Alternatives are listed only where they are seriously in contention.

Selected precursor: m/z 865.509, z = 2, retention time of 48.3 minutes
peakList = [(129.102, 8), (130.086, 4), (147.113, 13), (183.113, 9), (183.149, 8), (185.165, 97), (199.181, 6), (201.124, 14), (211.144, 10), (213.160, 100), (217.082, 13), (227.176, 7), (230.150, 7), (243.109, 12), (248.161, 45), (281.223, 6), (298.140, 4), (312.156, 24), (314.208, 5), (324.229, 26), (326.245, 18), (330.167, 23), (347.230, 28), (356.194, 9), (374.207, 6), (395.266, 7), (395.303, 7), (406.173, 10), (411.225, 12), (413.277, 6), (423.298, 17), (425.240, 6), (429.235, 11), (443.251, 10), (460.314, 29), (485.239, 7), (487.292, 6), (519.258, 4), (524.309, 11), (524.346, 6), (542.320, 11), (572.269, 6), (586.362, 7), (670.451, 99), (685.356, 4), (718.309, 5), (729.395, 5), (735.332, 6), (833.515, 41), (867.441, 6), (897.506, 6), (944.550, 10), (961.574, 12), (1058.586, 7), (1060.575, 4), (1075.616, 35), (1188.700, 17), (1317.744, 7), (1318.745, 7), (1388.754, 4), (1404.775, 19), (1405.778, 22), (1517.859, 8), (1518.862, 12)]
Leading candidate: VILSELNQYPILVTK, very high
Matched intensity: 91%
Bonds covered: 12 of 14
Fragment annotation: 129.10 (y1-H2O) | 130.09 (y1-NH3) | 147.11 (y1) | 183.11 (internal-LS-H2O) | 183.15 (internal-PI-CO) | 185.17 (a2) | 199.18 (internal-IL-CO) | 201.12 (internal-LS) | 211.14 (internal-PI) | 213.16 (b2) | 217.08 (internal-SE) | 227.18 (internal-IL) | 230.15 (y2-H2O) | 243.11 (internal-NQ) | 248.16 (y2) | 312.16 (internal-LSE-H2O) | 314.21 (internal-ILS) | 324.23 (internal-PIL) | 326.25 (b3) | 330.17 (internal-LSE) | 347.23 (y3) | 356.19 (internal-LNQ) | 374.21 (internal-YPI) | 395.27 (b4-H2O) | 406.17 (internal-NQY) | 413.28 (b4) | 423.30 (internal-PILV) | 443.25 (internal-ILSE) | 460.31 (y4) | 485.24 (internal-ELNQ) | 487.29 (internal-YPIL) | 519.26 (internal-LNQY) | 524.31 (b5-H2O) | 524.35 (internal-PILVT) | 542.32 (b5) | 670.45 (y6) | 833.52 (y7) | 897.51 (b8) | 944.55 (y8-NH3) | 961.57 (y8) | 1058.59 (y9-NH3) | 1060.58 (b9) | 1075.62 (y9) | 1188.70 (y10) | 1317.74 (y11) | 1318.75 (y11 iso1) | 1404.78 (y12) | 1405.78 (y12 iso1) | 1517.86 (y13) | 1518.86 (y13 iso1)

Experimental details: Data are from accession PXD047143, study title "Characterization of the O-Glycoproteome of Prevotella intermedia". Organism(s): Prevotella intermedia ATCC 25611 = DSM 20706. Conditions of this sample: strain: ATCC 25611. Cleavage enzyme: trypsin. MS instrument: Orbitrap Fusion Lumos.